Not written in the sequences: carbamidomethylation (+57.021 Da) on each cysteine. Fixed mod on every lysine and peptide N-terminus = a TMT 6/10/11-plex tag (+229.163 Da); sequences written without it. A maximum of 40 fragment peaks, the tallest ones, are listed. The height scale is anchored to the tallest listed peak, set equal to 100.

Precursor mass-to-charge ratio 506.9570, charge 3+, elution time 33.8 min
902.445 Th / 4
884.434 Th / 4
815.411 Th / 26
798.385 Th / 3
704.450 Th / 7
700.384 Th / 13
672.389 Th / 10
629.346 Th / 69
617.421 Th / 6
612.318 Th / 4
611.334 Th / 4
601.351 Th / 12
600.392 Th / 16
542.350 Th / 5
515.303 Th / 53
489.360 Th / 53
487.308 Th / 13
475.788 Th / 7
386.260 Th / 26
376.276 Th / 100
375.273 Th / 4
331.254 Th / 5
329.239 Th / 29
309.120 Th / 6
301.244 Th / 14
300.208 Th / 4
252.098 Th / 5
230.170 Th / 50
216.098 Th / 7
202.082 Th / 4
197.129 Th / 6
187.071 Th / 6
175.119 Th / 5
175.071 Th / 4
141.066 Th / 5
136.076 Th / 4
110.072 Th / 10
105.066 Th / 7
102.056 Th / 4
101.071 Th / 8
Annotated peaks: 376.276 [y1]; 489.360 [y2]; 617.421 [y3]; 704.450 [y4]; 329.239 [b1]; 386.260 [b2]; 515.303 [b3]; 629.346 [b4]; 700.384 [b5]; 815.411 [b6]; 902.445 [b7]; 600.392 [y3-NH3]; 611.334 [b4-H2O]; 612.318 [b4-NH3]; 798.385 [b6-NH3]; 884.434 [b7-H2O]; 301.244 [a1]; 487.308 [a3]; 601.351 [a4]; 672.389 [a5]; 187.071 [int(GE)]; 216.098 [int(SQ)]; 101.071 [imm Q]; 102.056 [imm E]; 230.170 [whole tag]
Peptide: VGENADSQIK
Confidence: 0.99
Mods: only the fixed ones; Precursor error: +2.4 ppm; Explained intensity: 87%; Bonds covered: 9 of 9; Precursor neutral mass: 1517.849 Da; Order taken from the database: none

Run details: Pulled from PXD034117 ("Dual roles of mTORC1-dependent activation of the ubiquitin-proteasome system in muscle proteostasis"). The sample material stems from Mus musculus. Experimental condition: material: skeletal muscle. Enzyme used for proteolysis: trypsin. MS used: Q Exactive HF.